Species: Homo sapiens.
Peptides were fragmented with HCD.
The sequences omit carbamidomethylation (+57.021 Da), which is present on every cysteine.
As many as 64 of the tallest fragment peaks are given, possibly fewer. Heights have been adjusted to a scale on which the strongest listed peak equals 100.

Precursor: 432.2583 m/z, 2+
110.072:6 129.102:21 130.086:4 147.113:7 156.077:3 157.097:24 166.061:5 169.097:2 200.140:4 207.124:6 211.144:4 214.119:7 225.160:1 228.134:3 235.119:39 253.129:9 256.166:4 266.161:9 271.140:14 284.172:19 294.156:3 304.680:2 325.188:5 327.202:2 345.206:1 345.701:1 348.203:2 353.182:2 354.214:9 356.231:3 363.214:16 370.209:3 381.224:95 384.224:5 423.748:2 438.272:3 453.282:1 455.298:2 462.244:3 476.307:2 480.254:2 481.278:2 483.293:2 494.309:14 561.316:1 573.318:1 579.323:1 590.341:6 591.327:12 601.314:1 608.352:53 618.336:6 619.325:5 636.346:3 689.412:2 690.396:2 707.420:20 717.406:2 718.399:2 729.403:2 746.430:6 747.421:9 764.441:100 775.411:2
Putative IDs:
  VGVNLPHK - 99%
Modifications: none
Elemental formula: C39H66N12O10
Precursor mass error: -0.5 ppm
Intensity explained: 88%
Taxon: Homo sapiens
Observed mass: 862.502 Da
Interpreted peaks:
764.441,y7
381.224,y3
608.352,y5
235.119,PH internal
157.097,b2
129.102,a2
707.420,y6
284.172,y2
363.214,y3-H2O
494.309,y4
271.140,GVN internal
591.327,y5-NH3
747.421,y7-NH3
266.161,y2-H2O
354.214,y6^2+
147.113,y1
214.119,VN internal
207.124,PH-CO internal
110.072,H immonium
384.224,GVNL internal
325.188,NLP internal
211.144,LP internal
130.086,y1-NH3
200.140,NL-CO internal
256.166,b3
370.209,b4
462.244,NLPH internal
228.134,NL internal
483.293,b5
689.412,a7
348.203,LPH internal
690.396,y6-NH3
327.202,VNL internal
304.680,y5^2+
353.182,b4-NH3
455.298,a5
423.748,prec-NH3^2+
717.406,b7
345.701,y6-NH3^2+